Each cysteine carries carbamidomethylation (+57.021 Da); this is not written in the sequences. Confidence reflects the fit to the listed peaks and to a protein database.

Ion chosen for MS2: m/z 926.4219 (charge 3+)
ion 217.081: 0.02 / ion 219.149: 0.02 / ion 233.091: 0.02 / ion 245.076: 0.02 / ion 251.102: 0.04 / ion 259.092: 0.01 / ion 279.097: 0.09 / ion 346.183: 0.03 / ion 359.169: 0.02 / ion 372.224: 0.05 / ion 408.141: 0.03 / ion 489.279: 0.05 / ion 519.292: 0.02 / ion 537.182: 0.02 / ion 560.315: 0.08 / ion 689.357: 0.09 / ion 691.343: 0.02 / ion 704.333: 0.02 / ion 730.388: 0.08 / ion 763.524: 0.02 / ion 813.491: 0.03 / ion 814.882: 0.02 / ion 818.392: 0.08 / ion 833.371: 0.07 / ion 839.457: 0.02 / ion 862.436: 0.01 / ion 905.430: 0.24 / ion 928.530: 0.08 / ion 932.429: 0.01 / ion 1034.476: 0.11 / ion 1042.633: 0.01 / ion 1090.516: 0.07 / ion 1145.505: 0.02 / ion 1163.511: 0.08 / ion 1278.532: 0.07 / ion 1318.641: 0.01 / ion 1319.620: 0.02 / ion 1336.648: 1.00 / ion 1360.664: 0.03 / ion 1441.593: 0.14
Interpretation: LQM(+15.99)DYDNLQAKYDEESEEASNLR
Reliability: 90%
Formula: C115H177N31O47S; Matched intensity: 37%; Neutral mass: 2776.244 Da; Peptide ends: one end was not made by the enzyme
Labelled peaks:
y4	489.279
y5	560.315
y6	689.357
y7	818.392
y8	905.430
y9	1034.476
y10	1163.511
y11	1278.532
y12	1441.593
y10-H2O	1145.505
y16-H2O²⁺	932.429
b11-NH3	1319.620
internal-YDE	408.141
internal-YDEE	537.182

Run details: This sample is of Schistosoma mansoni origin. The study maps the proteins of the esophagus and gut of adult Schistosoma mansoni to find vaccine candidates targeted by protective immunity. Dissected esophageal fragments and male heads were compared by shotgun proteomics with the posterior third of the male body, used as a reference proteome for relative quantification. The sample: material: male posterior third (back end); time: adult, 45 days after mouse infection; sex: male. The proteins had been digested by trypsin.